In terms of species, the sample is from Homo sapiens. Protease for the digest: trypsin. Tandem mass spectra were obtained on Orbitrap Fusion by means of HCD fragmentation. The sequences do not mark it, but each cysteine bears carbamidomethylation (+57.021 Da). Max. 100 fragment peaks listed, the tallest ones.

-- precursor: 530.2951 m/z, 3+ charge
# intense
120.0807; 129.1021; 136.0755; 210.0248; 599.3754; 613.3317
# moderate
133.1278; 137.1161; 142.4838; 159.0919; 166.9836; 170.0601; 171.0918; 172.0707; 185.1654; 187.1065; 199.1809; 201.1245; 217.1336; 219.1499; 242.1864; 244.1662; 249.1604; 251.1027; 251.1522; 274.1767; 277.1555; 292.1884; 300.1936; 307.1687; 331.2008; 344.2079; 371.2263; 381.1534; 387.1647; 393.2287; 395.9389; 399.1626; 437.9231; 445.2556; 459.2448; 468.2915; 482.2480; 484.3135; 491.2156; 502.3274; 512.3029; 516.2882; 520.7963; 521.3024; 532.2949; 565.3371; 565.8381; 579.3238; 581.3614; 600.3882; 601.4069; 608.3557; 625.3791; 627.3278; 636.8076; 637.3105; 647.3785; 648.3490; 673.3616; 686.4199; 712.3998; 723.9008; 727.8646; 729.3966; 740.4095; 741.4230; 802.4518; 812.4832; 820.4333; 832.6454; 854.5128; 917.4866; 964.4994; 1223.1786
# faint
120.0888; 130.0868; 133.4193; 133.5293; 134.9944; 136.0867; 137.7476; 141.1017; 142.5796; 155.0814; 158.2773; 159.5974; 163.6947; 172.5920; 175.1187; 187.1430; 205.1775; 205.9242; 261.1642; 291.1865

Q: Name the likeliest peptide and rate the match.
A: LK(+8.01)DLFDYSPPLHK(+8.01)
Conf.: secure, 99%

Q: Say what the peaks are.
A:
120.0807  immonium F
136.0755  immonium Y
137.1161  y1-H2O
274.1767  y2-H2O
292.1884  y2
300.1936  y5++
445.2556  int(PPLH)
484.3135  y4-H2O
491.2156  int(DLFD)
502.3274  y4
599.3754  y5
608.3557  b5-NH3
625.3791  b5
686.4199  y6
729.3966  y12-H2O++
740.4095  b6
964.4994  y8